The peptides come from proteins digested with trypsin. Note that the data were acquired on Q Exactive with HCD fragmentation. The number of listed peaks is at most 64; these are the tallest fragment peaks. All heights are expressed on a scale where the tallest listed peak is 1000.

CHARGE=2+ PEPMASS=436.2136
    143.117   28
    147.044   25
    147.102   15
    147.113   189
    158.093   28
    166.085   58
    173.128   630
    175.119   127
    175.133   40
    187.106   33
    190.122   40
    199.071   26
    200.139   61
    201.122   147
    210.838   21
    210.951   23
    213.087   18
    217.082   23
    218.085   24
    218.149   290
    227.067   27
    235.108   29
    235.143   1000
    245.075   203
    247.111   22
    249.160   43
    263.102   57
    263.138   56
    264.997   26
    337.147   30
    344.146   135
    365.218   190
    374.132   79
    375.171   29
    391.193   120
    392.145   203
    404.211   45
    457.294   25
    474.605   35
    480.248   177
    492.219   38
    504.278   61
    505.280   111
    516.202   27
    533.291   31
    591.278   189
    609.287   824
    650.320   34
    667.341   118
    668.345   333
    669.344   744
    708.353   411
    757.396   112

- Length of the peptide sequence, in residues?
  It has 7 residues.

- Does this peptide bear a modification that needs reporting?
  None to report.

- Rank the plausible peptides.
  YVEDFAK (99%)

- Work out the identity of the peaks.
  147.113 y1, 200.139 y2-H2O, 201.122 y2-NH3, 217.082 int(ED-CO), 218.149 y2, 227.067 int(ED-H2O), 235.108 int(DF-CO), 235.143 a2, 245.075 int(ED), 263.102 int(DF), 263.138 b2, 344.146 int(VED), 365.218 y3, 374.132 int(EDF-H2O), 392.145 int(EDF), 480.248 y4, 591.278 y5-H2O, 609.287 y5, 708.353 y6

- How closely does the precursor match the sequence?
  A theoretical m/z of 436.2134 puts the error at +0.4 ppm.